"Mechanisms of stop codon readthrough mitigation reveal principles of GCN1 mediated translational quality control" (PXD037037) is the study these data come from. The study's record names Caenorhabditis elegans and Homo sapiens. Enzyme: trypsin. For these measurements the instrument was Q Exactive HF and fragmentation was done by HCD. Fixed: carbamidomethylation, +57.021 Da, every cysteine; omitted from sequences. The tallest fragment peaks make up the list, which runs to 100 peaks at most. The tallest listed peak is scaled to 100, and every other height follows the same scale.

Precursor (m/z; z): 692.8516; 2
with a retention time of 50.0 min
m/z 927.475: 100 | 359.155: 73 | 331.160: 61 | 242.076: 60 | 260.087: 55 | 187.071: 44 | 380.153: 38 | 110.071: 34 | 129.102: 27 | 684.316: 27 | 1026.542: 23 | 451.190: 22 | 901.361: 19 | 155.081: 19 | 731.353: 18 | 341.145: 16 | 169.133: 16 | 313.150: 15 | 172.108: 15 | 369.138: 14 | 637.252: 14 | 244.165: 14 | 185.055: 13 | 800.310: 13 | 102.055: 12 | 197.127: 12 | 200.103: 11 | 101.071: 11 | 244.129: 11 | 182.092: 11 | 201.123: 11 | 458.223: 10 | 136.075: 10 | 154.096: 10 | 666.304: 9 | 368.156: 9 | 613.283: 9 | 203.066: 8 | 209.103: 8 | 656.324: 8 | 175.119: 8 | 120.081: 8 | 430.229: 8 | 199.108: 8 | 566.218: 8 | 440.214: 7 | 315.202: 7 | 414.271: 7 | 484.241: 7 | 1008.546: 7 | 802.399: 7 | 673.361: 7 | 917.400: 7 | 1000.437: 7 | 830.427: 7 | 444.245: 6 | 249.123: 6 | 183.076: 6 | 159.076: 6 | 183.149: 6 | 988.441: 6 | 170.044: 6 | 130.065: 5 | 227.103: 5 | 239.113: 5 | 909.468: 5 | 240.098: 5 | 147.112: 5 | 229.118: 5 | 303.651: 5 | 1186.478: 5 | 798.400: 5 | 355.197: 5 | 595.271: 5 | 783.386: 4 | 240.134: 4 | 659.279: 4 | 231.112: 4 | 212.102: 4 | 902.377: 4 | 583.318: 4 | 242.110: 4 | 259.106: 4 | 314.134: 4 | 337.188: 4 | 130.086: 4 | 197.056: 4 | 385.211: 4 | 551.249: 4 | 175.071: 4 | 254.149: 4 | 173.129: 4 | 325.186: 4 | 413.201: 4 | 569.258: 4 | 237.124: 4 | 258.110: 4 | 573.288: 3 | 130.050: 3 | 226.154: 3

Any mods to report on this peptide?
The answer is no.

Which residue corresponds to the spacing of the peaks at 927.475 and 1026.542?
It works out to 99.067, which fits valine (V) (residue mass 99.068).

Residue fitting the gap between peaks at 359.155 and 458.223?
The spacing of 99.068 matches valine (V), whose residue mass is 99.068.

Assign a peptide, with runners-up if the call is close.
DSGVVPVGTEEAPK
ID confidence: firm

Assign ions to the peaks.
102.06 → immonium E
129.10 → y1-H2O+
130.09 → y1-NH3+
147.11 → y1+
175.07 → a2+
185.06 → b2-H2O+
203.07 → b2+
226.15 → y2-H2O+
242.08 → b3-H2O+
244.13 → int SGV
244.17 → y2+
254.15 → int PVG
260.09 → b3+
315.20 → y3+
331.16 → a4+
341.15 → b4-H2O+
355.20 → int PVGT
359.16 → b4+
430.23 → a5+
440.21 → b5-H2O+
444.25 → y4+
458.22 → b5+
484.24 → int PVGTE
573.29 → y5+
613.28 → int PVGTEE
656.32 → y6-H2O+
731.35 → y7+
830.43 → y8+
909.47 → y9-H2O+
927.48 → y9+
1026.54 → y10+

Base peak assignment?
At m/z 927.475: y9+, corresponding to the last 9 residues (PVGTEEAPK), charge 1+.

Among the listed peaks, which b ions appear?
b2, b3, b4 and b5.